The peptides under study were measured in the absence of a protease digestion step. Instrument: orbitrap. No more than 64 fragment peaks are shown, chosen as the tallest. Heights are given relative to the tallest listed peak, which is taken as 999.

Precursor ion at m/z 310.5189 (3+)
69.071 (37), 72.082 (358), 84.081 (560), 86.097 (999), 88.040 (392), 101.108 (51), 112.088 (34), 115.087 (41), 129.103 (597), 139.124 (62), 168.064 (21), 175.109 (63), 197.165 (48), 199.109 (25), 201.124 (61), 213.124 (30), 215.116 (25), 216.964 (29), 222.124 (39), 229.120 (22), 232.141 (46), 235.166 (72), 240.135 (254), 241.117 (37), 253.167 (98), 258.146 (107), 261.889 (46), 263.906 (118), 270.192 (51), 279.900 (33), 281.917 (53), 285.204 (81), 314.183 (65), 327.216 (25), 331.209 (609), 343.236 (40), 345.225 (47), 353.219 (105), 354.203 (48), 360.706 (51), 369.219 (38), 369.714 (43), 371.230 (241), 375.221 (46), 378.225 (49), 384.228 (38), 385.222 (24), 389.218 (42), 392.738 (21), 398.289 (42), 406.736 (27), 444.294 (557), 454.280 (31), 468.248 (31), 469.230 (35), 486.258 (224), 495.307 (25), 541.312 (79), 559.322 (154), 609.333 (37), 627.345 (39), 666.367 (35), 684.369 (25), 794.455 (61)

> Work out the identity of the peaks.
* 175.109 = y2 +GV
* 331.209 = y3 +R
* 444.294 = y4 +L
* 559.322 = y5 +D
* 258.146 = b2 +KE
* 371.230 = b3 +L
* 486.258 = b4 +D
* 378.225 = b6++ +LR
* 406.736 = b7++ +G
* 314.183 = y3-NH3
* 541.312 = y5-H2O
* 240.135 = b2-H2O
* 241.117 = b2-NH3
* 353.219 = b3-H2O
* 354.203 = b3-NH3
* 468.248 = b4-H2O
* 469.230 = b4-NH3
* 369.219 = b6-H2O++
* 369.714 = b6-NH3++
* 794.455 = b7-H2O
* 101.108 = a1
* 343.236 = a3
* 201.124 = internal LD-CO
* 229.120 = internal LD
* 270.192 = internal LR
* 327.216 = internal LRG
* 385.222 = internal DLR
* 72.082 = immonium V
* 84.081 = immonium K-NH3
* 86.097 = immonium L/I
* 88.040 = immonium D
* 112.088 = immonium R-NH3

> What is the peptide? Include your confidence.
KELDLRGV [confident]

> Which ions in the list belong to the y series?
y2, y3, y4 and y5.

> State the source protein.
BTB/POZ domain-containing protein KCTD3 (KCTD3, Q9Y597), residues 81 to 88; the same sequence is also encoded elsewhere (other genes: 2).